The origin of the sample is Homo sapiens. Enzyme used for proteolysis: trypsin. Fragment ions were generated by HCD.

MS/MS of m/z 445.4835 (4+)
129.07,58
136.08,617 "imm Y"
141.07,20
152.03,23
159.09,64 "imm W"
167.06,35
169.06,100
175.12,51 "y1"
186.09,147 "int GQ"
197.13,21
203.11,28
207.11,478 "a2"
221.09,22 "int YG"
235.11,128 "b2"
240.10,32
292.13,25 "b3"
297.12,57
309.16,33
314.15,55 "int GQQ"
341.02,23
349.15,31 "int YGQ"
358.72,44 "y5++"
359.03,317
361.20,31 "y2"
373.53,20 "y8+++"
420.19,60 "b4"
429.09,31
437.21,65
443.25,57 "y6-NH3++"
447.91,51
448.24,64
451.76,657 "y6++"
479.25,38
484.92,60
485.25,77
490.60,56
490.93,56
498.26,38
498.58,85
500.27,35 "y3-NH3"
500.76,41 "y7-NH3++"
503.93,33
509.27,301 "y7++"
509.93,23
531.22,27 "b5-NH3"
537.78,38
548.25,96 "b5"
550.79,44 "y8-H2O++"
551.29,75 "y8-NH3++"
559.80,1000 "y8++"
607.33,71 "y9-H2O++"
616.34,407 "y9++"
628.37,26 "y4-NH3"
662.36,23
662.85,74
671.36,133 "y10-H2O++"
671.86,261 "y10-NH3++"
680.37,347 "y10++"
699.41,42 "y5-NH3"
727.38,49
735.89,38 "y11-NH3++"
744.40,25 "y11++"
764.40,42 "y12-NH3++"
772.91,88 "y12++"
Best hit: AYGQQLTDWAKRWR
Reliability: secure, 99%
Mods: none
Formula: C81H119N25O21
Monoisotopic mass: 1777.9012 Da
Precursor error: +2.1 ppm
Matched intensity: 78%
Backbone bonds with an ion: 10 of 13
Protein: Protein kinase C and casein kinase substrate in neurons protein 1 (PACSIN1, Q9BY11)
Protein's organism: Homo sapiens
Precursor neutral mass: 1777.905 Da